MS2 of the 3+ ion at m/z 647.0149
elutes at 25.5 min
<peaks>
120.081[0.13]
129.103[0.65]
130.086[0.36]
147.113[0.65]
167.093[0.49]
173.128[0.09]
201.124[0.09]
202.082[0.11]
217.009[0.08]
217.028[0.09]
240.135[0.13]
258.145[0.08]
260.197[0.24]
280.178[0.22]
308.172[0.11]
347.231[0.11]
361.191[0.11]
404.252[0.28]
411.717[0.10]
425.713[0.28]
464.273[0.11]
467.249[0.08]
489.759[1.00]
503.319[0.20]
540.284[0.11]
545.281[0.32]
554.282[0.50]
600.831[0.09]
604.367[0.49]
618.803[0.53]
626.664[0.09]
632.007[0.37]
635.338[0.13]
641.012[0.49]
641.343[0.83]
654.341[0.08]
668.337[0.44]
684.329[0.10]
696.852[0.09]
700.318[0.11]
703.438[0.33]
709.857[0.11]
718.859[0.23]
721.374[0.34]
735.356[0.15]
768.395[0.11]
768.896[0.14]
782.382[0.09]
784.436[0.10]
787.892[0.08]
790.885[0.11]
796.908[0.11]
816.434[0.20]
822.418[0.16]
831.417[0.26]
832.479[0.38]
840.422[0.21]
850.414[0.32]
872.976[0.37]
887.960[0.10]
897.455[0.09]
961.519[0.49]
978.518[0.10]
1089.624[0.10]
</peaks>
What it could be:
1) H[Carbamidomethyl]LRQEEKEEVTVGSLK 0.75
2) [Carbamidomethyl]-HLRQEEKEEVTVGSLK 0.10
Positional isomers that this scan does not fully resolve.
Protein match: Stimulator of interferon genes protein (STING1, Q86WV6); Protein positions: 332-347; Taxon: Homo sapiens
Peak annotations, assuming the first:
147.113  y_1
260.197  y_2
347.231  y_3
404.252  y_4
503.319  y_5
604.367  y_6
703.438  y_7
832.479  y_8
961.519  y_9
1089.624  y_10
816.434  y_14^2+
872.976  y_15^2+
308.172  b_2
464.273  b_3
721.374  b_5
361.191  b_5^2+
850.414  b_6
425.713  b_6^2+
978.518  b_7
489.759  b_7^2+
554.282  b_8^2+
618.803  b_9^2+
668.337  b_10^2+
718.859  b_11^2+
768.395  b_12^2+
796.908  b_13^2+
840.422  b_14^2+
129.103  y_1-H2O
130.086  y_1-NH3
600.831  y_11-H2O^2+
545.281  b_8-H2O^2+
709.857  b_11-H2O^2+
831.417  b_14-H2O^2+
887.960  b_15-H2O^2+
167.093  a_1
280.178  a_2
822.418  a_6
641.012  precursor-H2O^3+
641.343  precursor-NH3^3+
173.128  int. VT-CO
201.124  int. VT
240.135  int. EK-H2O
258.145  int. EK
768.896  b_12^2+ M+1

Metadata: The analysed material came from Homo sapiens. The digestion used trypsin. Spectra were recorded on Q Exactive using HCD fragmentation.